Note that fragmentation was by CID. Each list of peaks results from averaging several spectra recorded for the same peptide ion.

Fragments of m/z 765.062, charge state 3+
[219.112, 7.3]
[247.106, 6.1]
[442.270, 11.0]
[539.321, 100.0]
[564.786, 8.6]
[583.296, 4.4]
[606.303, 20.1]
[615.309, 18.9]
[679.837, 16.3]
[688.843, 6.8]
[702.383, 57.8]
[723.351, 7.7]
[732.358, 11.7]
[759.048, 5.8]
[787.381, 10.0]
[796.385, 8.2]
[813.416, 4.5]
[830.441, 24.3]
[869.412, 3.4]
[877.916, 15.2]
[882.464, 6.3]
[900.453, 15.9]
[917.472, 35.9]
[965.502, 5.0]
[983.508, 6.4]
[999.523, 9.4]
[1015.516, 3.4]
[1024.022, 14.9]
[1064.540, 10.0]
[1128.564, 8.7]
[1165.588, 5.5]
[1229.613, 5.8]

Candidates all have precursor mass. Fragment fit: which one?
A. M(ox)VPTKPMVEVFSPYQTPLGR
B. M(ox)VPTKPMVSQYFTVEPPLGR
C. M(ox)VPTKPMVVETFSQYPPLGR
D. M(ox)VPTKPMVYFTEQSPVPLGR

C, namely M(ox)VPTKPMVVETFSQYPPLGR. b and y ion matches: 8 for A, 7 for B, 20 for C and 4 for D.

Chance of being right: 0.90
Other candidates: MVPTKPM(ox)VVETFSQYPPLGR, 0.10
Fragment ions, taking the likeliest candidate:
- a2, 219.112
- b2, 247.106
- y4, 442.270
- y5, 539.321
- b10++, 564.786
- y10++, 583.296
- b11-H2O++, 606.303
- b11++, 615.309
- b12-H2O++, 679.837
- b12++, 688.843
- y6, 702.383
- b13-H2O++, 723.351
- b13++, 732.358
- precursor-H2O+++, 759.048
- b14-H2O++, 787.381
- b14++, 796.385
- y7-NH3, 813.416
- y7, 830.441
- b15++, 877.916
- b8, 900.453
- y8, 917.472
- b9, 999.523
- y18-NH3++, 1015.516
- y18++, 1024.022
- y9, 1064.540
- b10, 1128.564
- y10, 1165.588
- b11, 1229.613